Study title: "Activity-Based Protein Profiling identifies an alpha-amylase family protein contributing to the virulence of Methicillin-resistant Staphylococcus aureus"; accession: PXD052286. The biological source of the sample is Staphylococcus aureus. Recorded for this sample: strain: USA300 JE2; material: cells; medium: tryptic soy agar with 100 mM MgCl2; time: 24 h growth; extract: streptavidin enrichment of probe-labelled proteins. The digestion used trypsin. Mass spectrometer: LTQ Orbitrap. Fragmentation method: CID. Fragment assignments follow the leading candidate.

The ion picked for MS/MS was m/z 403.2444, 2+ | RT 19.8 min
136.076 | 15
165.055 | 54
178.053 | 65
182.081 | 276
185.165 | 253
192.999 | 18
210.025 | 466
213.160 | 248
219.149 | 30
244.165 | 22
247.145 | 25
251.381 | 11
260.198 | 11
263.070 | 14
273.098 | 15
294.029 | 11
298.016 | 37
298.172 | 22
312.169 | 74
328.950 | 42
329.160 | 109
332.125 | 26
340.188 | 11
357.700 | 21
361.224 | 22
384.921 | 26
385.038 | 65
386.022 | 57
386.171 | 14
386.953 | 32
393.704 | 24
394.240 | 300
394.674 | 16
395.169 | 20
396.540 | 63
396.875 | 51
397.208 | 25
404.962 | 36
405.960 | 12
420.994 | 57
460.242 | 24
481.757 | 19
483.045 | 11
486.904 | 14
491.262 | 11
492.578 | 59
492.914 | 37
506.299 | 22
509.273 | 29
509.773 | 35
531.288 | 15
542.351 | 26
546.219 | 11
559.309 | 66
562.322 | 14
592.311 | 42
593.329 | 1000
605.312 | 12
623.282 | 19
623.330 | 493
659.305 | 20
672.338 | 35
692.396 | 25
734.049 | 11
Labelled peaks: 593.329 [y5], 394.240 [p-H2O 2+], 185.165 [a2], 213.160 [b2], 692.396 [y6], 244.165 [y2], 506.299 [y4], 136.076 [imm(Y)], 562.322 [b5]
Matches:
* LVSYVPK (confidence 90%)
Modified residues: none
Chemical formula: C39H64N8O10
Theoretical neutral mass: 804.4745 Da
Error: -0.4 ppm
Intensity explained: 40%
Backbone bonds with an ion: 4 of 6
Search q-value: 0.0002
Precursor neutral mass: 804.474 Da
Order not shown by the fragments: Y4-V5, P6-K7